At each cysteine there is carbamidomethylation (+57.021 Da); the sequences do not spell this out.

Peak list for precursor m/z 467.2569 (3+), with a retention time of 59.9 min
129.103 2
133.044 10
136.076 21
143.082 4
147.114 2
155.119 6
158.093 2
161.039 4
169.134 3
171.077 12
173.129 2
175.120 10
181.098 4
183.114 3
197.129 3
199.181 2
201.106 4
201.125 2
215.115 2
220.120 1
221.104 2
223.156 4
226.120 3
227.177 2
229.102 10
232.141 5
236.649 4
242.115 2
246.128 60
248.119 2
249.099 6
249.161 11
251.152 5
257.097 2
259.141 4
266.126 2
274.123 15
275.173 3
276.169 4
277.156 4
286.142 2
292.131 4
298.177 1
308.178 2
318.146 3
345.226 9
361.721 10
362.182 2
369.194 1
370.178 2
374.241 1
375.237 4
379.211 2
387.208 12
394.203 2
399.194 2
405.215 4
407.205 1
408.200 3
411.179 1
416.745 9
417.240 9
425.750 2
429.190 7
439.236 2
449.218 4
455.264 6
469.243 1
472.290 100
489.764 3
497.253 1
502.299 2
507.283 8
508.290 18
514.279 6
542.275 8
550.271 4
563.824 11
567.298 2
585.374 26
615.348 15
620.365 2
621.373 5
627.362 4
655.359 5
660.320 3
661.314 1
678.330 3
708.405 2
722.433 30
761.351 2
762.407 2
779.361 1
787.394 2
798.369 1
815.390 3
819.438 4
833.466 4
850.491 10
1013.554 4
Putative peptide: CLLYQHLPVTR (99%)
Calculated monoisotopic mass: 1398.7442 Da | Mass error: +3.3 ppm | Share of listed intensity explained: 72% | Bond coverage: 10 of 10 | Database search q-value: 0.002 | Protein's organism: Homo sapiens | Neutral mass: 1398.749 Da | Order taken from the database: none
Labelled peaks:
- a(1), 133.044
- imm(Y), 136.076
- y(1)-17, 158.093
- PV-28 internal, 169.134
- VT-28 internal, 173.129
- y(1), 175.120
- VT-18 internal, 183.114
- PV internal, 197.129
- LL-28 internal, 199.181
- VT internal, 201.125
- HL-28 internal, 223.156
- LL internal, 227.177
- y(4)^2, 236.649
- a(2), 246.128
- LY-28 internal, 249.161
- HL internal, 251.152
- y(2)-17, 259.141
- QH internal, 266.126
- b(2), 274.123
- y(2), 276.169
- LY internal, 277.156
- YQ internal, 292.131
- PVT internal, 298.177
- y(6)^2, 361.721
- b(3)-18, 369.194
- y(3), 375.237
- QHL internal, 379.211
- b(3), 387.208
- b(6)-18^2, 399.194
- LYQ internal, 405.215
- b(6)^2, 408.200
- y(7)-18^2, 416.745
- y(7)-17^2, 417.240
- y(7)^2, 425.750
- YQH internal, 429.190
- y(4)-17, 455.264
- y(4), 472.290
- y(8)^2, 507.283
- LYQH internal, 542.275
- b(4), 550.271
- y(9)^2, 563.824
- y(5), 585.374
- y(10)^2, 620.365
- b(5)-18, 660.320
- b(5), 678.330
- y(6), 722.433
- a(6), 787.394
- b(6)-17, 798.369
- b(6), 815.390
- y(7)-17, 833.466
- y(7), 850.491
- y(8), 1013.554

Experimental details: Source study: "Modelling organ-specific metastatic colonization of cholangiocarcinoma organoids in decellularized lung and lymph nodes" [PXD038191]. Species: Homo sapiens. Decellularized scaffolds homogenized, reduced, alkylated, PNGase F and trypsin digested, C18 stage-tip desalted; nanoLC 90 min gradient, Orbitrap Fusion Lumos, HCD data-dependent acquisition, label-free. Conditions of this sample: material: decellularized lung tissue. Proteolysis was carried out with trypsin. Fragmentation by HCD; spectra measured on Orbitrap Fusion Lumos.